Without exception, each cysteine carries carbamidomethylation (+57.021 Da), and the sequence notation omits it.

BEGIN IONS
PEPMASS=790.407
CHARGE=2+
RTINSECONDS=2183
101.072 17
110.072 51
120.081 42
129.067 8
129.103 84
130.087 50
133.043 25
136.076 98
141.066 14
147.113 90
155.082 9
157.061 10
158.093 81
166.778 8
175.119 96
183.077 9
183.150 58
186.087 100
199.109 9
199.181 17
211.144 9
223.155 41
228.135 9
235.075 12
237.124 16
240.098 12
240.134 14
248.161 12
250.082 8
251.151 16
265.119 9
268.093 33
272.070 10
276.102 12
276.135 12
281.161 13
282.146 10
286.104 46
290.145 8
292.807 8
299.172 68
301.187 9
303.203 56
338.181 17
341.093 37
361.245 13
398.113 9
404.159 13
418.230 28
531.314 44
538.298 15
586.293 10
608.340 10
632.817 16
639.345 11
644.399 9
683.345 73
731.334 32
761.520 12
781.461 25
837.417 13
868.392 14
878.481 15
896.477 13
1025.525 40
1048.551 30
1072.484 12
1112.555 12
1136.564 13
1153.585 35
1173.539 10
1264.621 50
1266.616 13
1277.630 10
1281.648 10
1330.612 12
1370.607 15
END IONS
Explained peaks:
y1 +K 147.113
y3 +GV 303.203
y4 +D 418.230
y5 +I 531.314
y6 +I 644.399
y7 +H 781.461
y8 +N[Deamidated] 896.477
y9 +E 1025.525
y10 +Q 1153.585
y11 +Q 1281.648
b2 +NA 186.087
b3 +L 299.172
y1-H2O 129.103
y1-NH3 130.087
y8-H2O 878.481
y10-NH3 1136.564
y11-NH3 1264.621
y11-NH3^2 632.817
b3-H2O 281.161
b3-NH3 282.146
a2 158.093
int HI-CO 223.155
int HI 251.151
immonium Q 101.072
immonium H 110.072
Best candidate: NALQQEN[Deamidated]HIIDGVK [99%]
PTMs: deamidation on N7
Elemental formula: C67H110N20O24
Matched intensity: 49%
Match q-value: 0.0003
From protein: SRA stem-loop-interacting RNA-binding protein, mitochondrial (SLIRP, Q9GZT3)
Position in protein: 75-88
Order not fixed by the main ion series: N1-A2, G12-V13

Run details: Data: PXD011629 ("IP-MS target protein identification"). Sample details: material: SDS-PAGE gel band of immunoprecipitate; treatment: immunoprecipitation with monoclonal antibody; extract: antibody pull-down, in-gel digest. The protein sample was treated with trypsin for digestion. Precursor fragmentation: HCD.